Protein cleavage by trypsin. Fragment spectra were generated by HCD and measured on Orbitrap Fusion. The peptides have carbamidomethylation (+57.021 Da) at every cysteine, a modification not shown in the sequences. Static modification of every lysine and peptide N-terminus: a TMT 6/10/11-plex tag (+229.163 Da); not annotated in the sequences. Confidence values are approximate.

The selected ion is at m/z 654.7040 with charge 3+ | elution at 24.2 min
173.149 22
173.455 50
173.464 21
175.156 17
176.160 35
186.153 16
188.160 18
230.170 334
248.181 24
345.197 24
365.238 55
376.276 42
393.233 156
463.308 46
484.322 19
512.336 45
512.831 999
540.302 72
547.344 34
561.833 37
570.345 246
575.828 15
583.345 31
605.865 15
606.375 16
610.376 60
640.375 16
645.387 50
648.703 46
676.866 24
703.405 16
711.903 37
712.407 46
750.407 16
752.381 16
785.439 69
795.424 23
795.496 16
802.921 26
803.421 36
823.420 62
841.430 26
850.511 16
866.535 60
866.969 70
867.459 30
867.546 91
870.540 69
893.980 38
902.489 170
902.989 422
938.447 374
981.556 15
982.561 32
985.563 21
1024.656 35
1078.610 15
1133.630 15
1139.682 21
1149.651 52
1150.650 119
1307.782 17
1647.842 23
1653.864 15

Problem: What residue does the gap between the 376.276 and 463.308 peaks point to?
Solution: The distance between the peaks is 87.032, which fits the residue mass of serine (S), 87.032.

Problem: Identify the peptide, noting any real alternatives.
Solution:
#1 YFDPAN[+0.9840]GKFSK (firm, 99%)

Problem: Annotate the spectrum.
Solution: y1 at 376.276; y2 at 463.308; y3 at 610.376; y4^2 at 484.322; y5 at 1024.656; y5^2 at 512.831; y6 at 1139.682; y6^2 at 570.345; y7^2 at 605.865; y8 at 1307.782; y9^2 at 711.903; y10^2 at 785.439; b1 at 393.233; b2 at 540.302; b4 at 752.381; b5 at 823.420; b6 at 938.447; b8^2 at 676.866; b9^2 at 750.407; y6-17^2 at 561.833; y8-18^2 at 645.387; a1 at 365.238; a5 at 795.424; p-18^3 at 648.703; p^2 at 981.556; intact tag at 230.170; y9^2 13C at 712.407